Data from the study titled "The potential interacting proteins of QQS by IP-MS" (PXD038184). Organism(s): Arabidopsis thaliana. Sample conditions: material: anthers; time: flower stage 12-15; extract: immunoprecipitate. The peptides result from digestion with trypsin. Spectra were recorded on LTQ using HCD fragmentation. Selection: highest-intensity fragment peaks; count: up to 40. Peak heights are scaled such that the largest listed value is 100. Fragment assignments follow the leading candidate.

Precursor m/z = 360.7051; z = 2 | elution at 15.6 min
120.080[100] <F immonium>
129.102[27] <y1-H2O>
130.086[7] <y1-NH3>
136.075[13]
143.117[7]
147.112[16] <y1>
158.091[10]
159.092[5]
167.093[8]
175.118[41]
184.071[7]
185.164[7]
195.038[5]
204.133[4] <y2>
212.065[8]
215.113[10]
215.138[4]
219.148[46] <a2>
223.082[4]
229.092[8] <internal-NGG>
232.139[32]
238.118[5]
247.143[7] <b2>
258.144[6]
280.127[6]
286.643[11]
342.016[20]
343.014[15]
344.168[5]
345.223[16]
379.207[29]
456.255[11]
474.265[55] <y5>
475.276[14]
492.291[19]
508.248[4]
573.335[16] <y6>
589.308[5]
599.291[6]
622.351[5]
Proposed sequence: FVVNGGK, probability 95%
PTMs: none
Molecular formula: C33H53N9O9
Monoisotopic mass: 719.3966 Da
Error: -1.4 ppm
Cleavages seen: 4 of 6
Specificity: one end was not made by the enzyme
Order taken from the database: V3-G5